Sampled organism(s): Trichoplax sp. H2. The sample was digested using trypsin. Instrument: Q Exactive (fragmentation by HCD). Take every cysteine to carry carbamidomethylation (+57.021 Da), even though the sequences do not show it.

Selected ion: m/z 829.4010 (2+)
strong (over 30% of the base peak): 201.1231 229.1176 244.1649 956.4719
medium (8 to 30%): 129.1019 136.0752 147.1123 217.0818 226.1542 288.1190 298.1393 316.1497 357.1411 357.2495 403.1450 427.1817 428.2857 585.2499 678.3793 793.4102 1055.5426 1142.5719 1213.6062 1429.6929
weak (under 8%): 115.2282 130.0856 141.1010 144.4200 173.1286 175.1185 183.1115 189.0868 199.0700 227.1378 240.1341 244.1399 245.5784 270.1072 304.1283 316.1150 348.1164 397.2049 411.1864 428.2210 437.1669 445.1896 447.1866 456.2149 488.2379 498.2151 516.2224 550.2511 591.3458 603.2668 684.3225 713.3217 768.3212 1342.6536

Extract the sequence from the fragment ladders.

Precursor: m/z 829.4010; charge: 2+; neutral mass: 1656.787 Da.

y series, reading in from the C-terminus, initial value water plus a proton (19.018):
y1 147.1123: +128.0945 = K
y2 244.1649: +97.0526 = P
y3 357.2495: +113.0846 = L/I
y4 428.2857: +71.0362 = A
y5 591.3458: +163.0601 = Y
y6 678.3793: +87.0335 = S
y7 793.4102: +115.0309 = D
y8 956.4719: +163.0617 = Y
y9 1055.5426: +99.0707 = V
y10 1142.5719: +87.0293 = S
y11 1213.6062: +71.0343 = A
y12 1342.6536: +129.0474 = E
y13 1429.6929: +87.0393 = S
How far from the last y ion to MH+? 228.10 = possibly D + L/I, or E + V, or M + P, or N + N

Series: b; read from: N-terminus; start: a proton (1.007):
b2 229.1176: +228.1103 = possibly D + L/I, or E + V, or M + P
b3 316.1497: +87.0321 = S
b4 445.1896: +129.0399 = E
b5 516.2224: +71.0328 = A
b6 603.2668: +87.0444 = S

These singly charged ions give only part of the sequence: <228.1103>SEASVYDSYALPK. I and L are not distinguished.

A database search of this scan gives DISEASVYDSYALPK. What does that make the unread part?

Gap 228.1103 -> DI (228.111)
Peptide mass: 1656.788 Da (calculated).

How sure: almost certain
Peak annotations: y1-H2O 129.10 | y1-NH3 130.09 | Imm-Y 136.08 | y1 147.11 | int(SE-CO) 189.09 | int(SE-H2O) 199.07 | a2 201.12 | int(SE) 217.08 | y2-H2O 226.15 | y2-NH3 227.14 | b2 229.12 | y2 244.16 | int(SEA-H2O) 270.11 | int(SEA) 288.12 | b3-H2O 298.14 | b3 316.15 | y3 357.25 | y7^2 397.20 | b4-H2O 427.18 | y4 428.29 | int(DSYA) 437.17 | b4 445.19 | b5-H2O 498.22 | b5 516.22 | b6-H2O 585.25 | y5 591.35 | b6 603.27 | y6 678.38 | b7-H2O 684.32 | y7 793.41 | y8 956.47 | y9 1055.54 | y10 1142.57 | y11 1213.61 | y12 1342.65 | y13 1429.69